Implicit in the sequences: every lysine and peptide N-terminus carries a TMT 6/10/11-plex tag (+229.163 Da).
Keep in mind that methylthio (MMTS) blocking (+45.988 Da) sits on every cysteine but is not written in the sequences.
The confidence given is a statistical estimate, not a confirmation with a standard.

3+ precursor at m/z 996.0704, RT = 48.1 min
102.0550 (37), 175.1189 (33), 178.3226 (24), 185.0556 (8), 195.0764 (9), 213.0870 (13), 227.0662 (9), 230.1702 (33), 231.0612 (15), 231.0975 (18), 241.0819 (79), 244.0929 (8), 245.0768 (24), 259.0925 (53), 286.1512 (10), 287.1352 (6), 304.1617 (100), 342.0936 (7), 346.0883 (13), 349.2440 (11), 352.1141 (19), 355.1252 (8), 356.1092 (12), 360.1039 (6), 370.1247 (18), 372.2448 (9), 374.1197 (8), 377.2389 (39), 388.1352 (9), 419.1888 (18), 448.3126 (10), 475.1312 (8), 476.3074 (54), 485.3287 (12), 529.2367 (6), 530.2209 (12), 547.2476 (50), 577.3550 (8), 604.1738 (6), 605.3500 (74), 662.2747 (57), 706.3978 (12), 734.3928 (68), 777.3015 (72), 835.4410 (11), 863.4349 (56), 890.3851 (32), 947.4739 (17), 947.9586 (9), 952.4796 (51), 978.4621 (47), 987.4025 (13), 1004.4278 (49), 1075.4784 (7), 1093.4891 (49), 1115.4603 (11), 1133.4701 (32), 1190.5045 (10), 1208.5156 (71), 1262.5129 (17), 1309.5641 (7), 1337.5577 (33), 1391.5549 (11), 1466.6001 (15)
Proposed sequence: FVEEEDDDEEEEEENLDDQDER - high, 99%
PTMs: only the fixed ones | Chemical formula: C117[13C]4H177N28[15N]O59 | Theoretical neutral mass: 2985.1846 Da | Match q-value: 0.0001 | Source protein: Transcription elongation factor SPT6 (Supt6h, Q62383) | Taxon: Mus musculus | Order taken from the database: none
Ions assigned: 175.1189 y1, 304.1617 y2, 419.1888 y3, 547.2476 y4, 662.2747 y5, 777.3015 y6, 890.3851 y7, 1004.4278 y8, 1133.4701 y9, 1262.5129 y10, 1391.5549 y11, 377.2389 b1, 476.3074 b2, 605.3500 b3, 734.3928 b4, 863.4349 b5, 978.4621 b6, 1093.4891 b7, 1208.5156 b8, 1337.5577 b9, 1466.6001 b10, 286.1512 y2-18, 287.1352 y2-17, 529.2367 y4-18, 530.2209 y4-17, 987.4025 y8-17, 1115.4603 y9-18, 1075.4784 b7-18, 1190.5045 b8-18, 349.2440 a1, 448.3126 a2, 577.3550 a3, 706.3978 a4, 835.4410 a5, 1309.5641 a9, 227.0662 internal ED-18, 231.0612 internal DD, 231.0975 internal EE-28, 241.0819 internal EE-18, 244.0929 internal EN, 245.0768 internal ED, 259.0925 internal EE, 342.0936 internal EDD-18, 346.0883 internal DDD, 356.1092 internal EED-18, 360.1039 internal EDD, 370.1247 internal EEE-18, 374.1197 internal EED, 388.1352 internal EEE, 475.1312 internal EDDD, 102.0550 E immonium, 230.1702 whole tag

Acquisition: Sample organism: Mus musculus. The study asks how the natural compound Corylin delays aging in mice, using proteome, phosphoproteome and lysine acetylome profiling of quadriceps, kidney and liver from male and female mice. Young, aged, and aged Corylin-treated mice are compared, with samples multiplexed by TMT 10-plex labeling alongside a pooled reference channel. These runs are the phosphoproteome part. Conditions of this sample: strain: C57BL/6J; material: quadriceps muscle; extract: TiO2 phosphopeptide enrichment (acetyl-lysine flow-through); sex: male; mixed groups: young, aged, aged + Corylin, pooled reference. The proteins underwent trypsin digestion. Acquisition was done on Orbitrap Fusion Lumos.